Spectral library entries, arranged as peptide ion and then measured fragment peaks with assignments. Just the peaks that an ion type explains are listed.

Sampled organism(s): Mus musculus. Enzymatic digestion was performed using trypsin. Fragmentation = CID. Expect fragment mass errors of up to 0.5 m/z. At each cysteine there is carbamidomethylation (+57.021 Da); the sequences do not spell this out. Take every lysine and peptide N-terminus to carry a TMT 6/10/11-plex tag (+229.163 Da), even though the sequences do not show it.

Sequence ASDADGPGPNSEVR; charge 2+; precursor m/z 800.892
273.19 = 1 "a1+"
274.17 = 3 "y2+"
388.21 = 1 "b2+"
503.26 = 20 "b3+"
504.13 = 1 "b3+ isotope"
574.24 = 2 "b4+"
689.30 = 88 "b5+"
690.21 = 7 "b5+ isotope"
746.31 = 5 "b6+"
792.00 = 19 "p-H2O++"
855.24 = 3 "y8+"
895.22 = 2 "y9-NH3+"
900.36 = 3 "b8+"
912.47 = 100 "y9+"
1027.31 = 2 "y10+"
1098.58 = 19 "y11+"
1300.67 = 3 "y13+"
1327.47 = 6 "b12+"
1328.38 = 2 "b12+ isotope"
1426.51 = 3 "b13+"
Probability correct: 99%

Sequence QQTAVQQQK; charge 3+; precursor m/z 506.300
316.73 = 34 "y3++"
320.56 = 8 "b4-H2O++"
329.61 = 16 "b4++"
376.19 = 86 "y1+"
377.06 = 13 "y1+ isotope"
379.21 = 100 "b5++"
380.70 = 56 "y4++"
430.26 = 18 "y5++"
443.25 = 36 "b6++"
486.22 = 34 "b2+ or y2-H2O+"
500.28 = 97 "p-H2O+++"
571.27 = 100 "b8++"
587.15 = 17 "b3+"
632.14 = 45 "y3+"
658.11 = 51 "b4+"
659.14 = 10 "b4+ isotope"
757.17 = 75 "b5+"
758.27 = 10 "b5+ isotope"
760.40 = 13 "y4+"
885.25 = 32 "b6+"
Probability correct: 99%

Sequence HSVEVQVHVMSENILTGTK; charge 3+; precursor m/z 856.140
376.32 = 10 "y1+"
477.35 = 7 "y2+"
504.99 = 5 "b7++"
534.38 = 25 "y3+"
573.58 = 32 "b8++"
596.25 = 9 "y9++ or y14+++"
623.15 = 50 "b9++"
635.43 = 29 "y4+"
636.37 = 7 "y4+ isotope"
682.41 = 6 "b4+"
688.87 = 11 "b10++"
722.94 = 8 "b11-H2O++"
732.02 = 10 "b11++"
748.67 = 45 "y5+"
779.83 = 7 "y12++"
829.95 = 15 "y13++"
844.70 = 30 "b13-H2O++ or y6-NH3+"
861.43 = 6 "y6+"
910.29 = 100 "b14++"
967.00 = 54 "b15++"
975.52 = 11 "y7+"
1008.38 = 42 "b7+ or b16-H2O++"
1017.47 = 40 "b16++"
1045.83 = 19 "b17++"
1096.35 = 18 "b18++"
1104.58 = 5 "y8+"
1191.57 = 6 "y9+"
1192.65 = 5 "y9+ isotope"
1322.70 = 11 "y10+"
Probability correct: 99%

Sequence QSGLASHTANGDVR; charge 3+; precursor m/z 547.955
274.31 = 35 "y2+"
455.89 = 4 "b7++"
506.39 = 6 "b8++"
532.85 = 2 "b9-H2O++"
631.31 = 4 "y6+"
676.01 = 19 "b12-H2O++"
684.93 = 100 "b12++"
732.47 = 6 "y7+"
773.42 = 3 "b6+"
Probability correct: 99%

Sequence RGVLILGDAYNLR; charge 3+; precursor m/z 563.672
384.77 = 33 "b5++"
441.35 = 63 "b6++"
469.74 = 18 "b7++"
514.21 = 11 "a3+"
527.28 = 100 "b8++"
557.59 = 42 "p-H2O+++"
636.17 = 49 "y5+"
655.31 = 9 "b4+"
701.34 = 31 "b11++"
751.25 = 24 "y6+"
768.27 = 21 "b5+"
808.26 = 57 "y7+"
Probability correct: 99%